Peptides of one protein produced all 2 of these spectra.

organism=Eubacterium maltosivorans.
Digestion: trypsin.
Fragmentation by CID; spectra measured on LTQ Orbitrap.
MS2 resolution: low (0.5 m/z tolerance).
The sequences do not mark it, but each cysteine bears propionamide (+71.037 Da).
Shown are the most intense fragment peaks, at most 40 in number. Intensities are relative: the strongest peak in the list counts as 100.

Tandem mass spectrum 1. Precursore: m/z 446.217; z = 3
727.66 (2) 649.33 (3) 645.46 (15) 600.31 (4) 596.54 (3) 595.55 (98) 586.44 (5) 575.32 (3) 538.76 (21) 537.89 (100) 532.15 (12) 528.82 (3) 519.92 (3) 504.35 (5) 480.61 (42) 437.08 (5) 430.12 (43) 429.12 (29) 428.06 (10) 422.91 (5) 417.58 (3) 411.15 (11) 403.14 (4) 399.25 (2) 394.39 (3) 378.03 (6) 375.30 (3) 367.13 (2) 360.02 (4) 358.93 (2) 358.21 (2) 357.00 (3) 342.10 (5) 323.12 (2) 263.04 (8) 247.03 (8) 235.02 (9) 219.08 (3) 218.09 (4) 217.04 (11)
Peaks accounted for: 375.30 is y3; 504.35 is y4; 575.32 is y5; 422.91 is y7(2+); 480.61 is y8(2+); 537.89 is y9(2+); 263.04 is b2; 378.03 is b3; 247.03 is b4(2+); 649.33 is b5; 360.02 is b3-18; 235.02 is a2; 595.55 is y10(2+) or b10(2+)
Sequence: FDDDRIAEVEK (0.99)

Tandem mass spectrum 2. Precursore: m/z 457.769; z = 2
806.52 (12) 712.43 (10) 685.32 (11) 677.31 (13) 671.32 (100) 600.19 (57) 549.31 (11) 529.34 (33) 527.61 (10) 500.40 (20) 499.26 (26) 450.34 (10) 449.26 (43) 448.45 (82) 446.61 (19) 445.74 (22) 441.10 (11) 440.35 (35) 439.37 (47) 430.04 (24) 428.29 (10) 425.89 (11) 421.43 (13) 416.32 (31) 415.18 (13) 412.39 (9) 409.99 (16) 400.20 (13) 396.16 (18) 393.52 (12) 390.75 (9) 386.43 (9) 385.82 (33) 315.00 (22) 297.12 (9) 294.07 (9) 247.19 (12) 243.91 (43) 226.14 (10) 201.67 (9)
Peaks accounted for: 416.32 is y4; 529.34 is y5; 600.19 is y6; 671.32 is y7; 385.82 is y8(2+); 243.91 is b3; 315.00 is b4; 499.26 is b6; 226.14 is b3-18; 297.12 is b4-18; 448.45 is parent-18(2+)
Sequence: SGVAAIPTAK (0.99)

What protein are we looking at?
Uncharacterized protein (CPZ25_000625, A0A4P9C3F6).

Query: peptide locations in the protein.
SGVAAIPTAK (131-140), FDDDRIAEVEK (431-441).

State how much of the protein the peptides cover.
The sequence coverage is 21 of 593 residues, equal to 4%.